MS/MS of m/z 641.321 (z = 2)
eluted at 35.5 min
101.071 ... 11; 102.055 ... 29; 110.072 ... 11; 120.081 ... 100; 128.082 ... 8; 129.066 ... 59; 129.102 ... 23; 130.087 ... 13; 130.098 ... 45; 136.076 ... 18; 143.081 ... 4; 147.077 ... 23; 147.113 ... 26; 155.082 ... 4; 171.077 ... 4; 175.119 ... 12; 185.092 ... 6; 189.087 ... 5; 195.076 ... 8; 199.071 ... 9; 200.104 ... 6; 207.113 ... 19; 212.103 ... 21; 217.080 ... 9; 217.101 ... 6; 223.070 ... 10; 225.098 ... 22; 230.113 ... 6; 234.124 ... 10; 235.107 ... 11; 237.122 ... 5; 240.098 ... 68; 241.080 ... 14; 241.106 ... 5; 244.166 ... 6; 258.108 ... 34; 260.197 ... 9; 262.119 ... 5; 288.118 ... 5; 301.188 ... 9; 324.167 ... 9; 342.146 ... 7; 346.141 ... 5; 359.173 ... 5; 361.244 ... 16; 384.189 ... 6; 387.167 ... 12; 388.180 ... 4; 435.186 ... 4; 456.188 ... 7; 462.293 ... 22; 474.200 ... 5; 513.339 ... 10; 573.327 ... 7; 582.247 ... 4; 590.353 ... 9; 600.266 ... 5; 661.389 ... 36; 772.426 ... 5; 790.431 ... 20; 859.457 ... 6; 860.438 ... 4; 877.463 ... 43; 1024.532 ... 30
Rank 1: EQFSEAQTTIK
Conf.: very strong, 99%
Modifications: none
Formula: C55H88N14O21
Theoretical neutral mass: 1280.6248 Da
Bond coverage: 9 of 10
Observed mass: 1280.627 Da
Assignments:
101.071 ... 11 Q immonium; 102.055 ... 29 a1; 110.072 ... 11 unknown; 120.081 ... 100 F immonium; 128.082 ... 8 unknown; 129.066 ... 59 unknown; 129.102 ... 23 y1-H2O; 130.087 ... 13 y1-NH3; 130.098 ... 45 unknown; 136.076 ... 18 unknown; 143.081 ... 4 unknown; 147.077 ... 23 unknown; 147.113 ... 26 y1; 155.082 ... 4 unknown; 171.077 ... 4 unknown; 175.119 ... 12 unknown; 185.092 ... 6 unknown; 189.087 ... 5 int. SE-CO; 195.076 ... 8 unknown; 199.071 ... 9 int. SE-H2O; 200.104 ... 6 int. AQ; 207.113 ... 19 int. FS-CO; 212.103 ... 21 unknown; 217.080 ... 9 int. SE; 217.101 ... 6 unknown; 223.070 ... 10 unknown; 225.098 ... 22 unknown; 230.113 ... 6 a2; 234.124 ... 10 unknown; 235.107 ... 11 int. FS; 237.122 ... 5 unknown; 240.098 ... 68 b2-H2O; 241.080 ... 14 b2-NH3; 241.106 ... 5 unknown; 244.166 ... 6 unknown; 258.108 ... 34 b2; 260.197 ... 9 y2; 262.119 ... 5 unknown; 288.118 ... 5 int. SEA; 301.188 ... 9 unknown; 324.167 ... 9 unknown; 342.146 ... 7 unknown; 346.141 ... 5 unknown; 359.173 ... 5 unknown; 361.244 ... 16 y3; 384.189 ... 6 unknown; 387.167 ... 12 b3-H2O; 388.180 ... 4 unknown; 435.186 ... 4 int. FSEA; 456.188 ... 7 unknown; 462.293 ... 22 y4; 474.200 ... 5 b4-H2O; 513.339 ... 10 unknown; 573.327 ... 7 y5-NH3; 582.247 ... 4 unknown; 590.353 ... 9 y5; 600.266 ... 5 unknown; 661.389 ... 36 y6; 772.426 ... 5 y7-H2O; 790.431 ... 20 y7; 859.457 ... 6 y8-H2O; 860.438 ... 4 y8-NH3; 877.463 ... 43 y8; 1024.532 ... 30 y9

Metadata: Sample origin: Drosophila melanogaster. Cleaved with trypsin. MS instrument: Q Exactive | fragmentation: HCD.